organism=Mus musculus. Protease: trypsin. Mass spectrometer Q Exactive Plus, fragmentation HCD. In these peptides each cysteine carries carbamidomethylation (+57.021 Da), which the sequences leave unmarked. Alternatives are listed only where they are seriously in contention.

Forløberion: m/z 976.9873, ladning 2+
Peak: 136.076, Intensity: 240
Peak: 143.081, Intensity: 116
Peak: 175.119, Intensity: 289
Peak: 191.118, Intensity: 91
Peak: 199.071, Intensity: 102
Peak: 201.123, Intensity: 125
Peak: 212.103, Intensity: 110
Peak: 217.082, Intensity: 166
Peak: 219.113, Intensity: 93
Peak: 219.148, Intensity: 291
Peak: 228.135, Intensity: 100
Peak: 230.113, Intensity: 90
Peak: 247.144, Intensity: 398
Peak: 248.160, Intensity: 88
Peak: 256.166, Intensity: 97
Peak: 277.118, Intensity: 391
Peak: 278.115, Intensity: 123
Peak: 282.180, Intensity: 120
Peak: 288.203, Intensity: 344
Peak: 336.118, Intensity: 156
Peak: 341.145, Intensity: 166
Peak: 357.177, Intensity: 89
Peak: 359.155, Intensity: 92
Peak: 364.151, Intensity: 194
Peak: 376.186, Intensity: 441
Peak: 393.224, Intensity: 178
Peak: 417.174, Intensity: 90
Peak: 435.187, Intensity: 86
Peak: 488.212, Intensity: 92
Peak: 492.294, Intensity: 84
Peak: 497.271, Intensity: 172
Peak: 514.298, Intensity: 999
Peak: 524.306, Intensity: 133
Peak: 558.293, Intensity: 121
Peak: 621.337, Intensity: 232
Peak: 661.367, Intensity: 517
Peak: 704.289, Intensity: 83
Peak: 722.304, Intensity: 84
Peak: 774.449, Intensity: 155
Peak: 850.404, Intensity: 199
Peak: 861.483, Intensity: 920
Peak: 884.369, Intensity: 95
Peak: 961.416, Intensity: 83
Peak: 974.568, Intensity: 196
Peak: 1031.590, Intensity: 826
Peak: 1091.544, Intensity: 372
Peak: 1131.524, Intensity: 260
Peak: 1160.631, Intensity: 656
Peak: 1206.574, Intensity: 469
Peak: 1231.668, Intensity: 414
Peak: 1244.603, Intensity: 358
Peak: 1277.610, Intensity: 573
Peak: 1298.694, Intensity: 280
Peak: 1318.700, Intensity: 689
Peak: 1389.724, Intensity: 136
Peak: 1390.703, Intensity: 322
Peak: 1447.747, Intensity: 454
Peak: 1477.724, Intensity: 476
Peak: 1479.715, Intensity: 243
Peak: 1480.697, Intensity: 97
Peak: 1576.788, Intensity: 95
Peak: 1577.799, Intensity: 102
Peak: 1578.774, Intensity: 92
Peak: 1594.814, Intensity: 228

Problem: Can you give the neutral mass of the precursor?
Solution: 1951.960 Da, calculated as (m/z − 1.00728) × 2.

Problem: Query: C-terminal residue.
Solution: That is arginine (R).

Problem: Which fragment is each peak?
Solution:
175.119: y1
288.203: y2
514.298: y4
661.367: y5
774.449: y6
861.483: y7
974.568: y8
1031.590: y9
1160.631: y10
1231.668: y11
1318.700: y12
1447.747: y13
1594.814: y14
143.081: b2
230.113: b3
359.155: b4
722.304: b7
497.271: y4-NH3
1576.788: y14-H2O
1577.799: y14-NH3
212.103: b3-H2O
341.145: b4-H2O
488.212: b5-H2O
704.289: b7-H2O
199.071: int. SE-H2O
201.123: int. IS
217.082: int. SE
277.118: int. EF
364.151: int. SEF
435.187: int. ASEF

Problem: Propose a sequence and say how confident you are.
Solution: AASEFESAEGISLFPELR
Est. probability: 99%
Another precursor seems to contribute: VFEVSLADLQNDEVAFR, 2+, precursor 976.49. Ions: b2 247.144, b3 376.186, y3 393.224, y4 492.294, y5 621.337, y7 850.404, y9 1091.544, y10 1206.574, y11 1277.610, y12 1390.703, y13 1477.724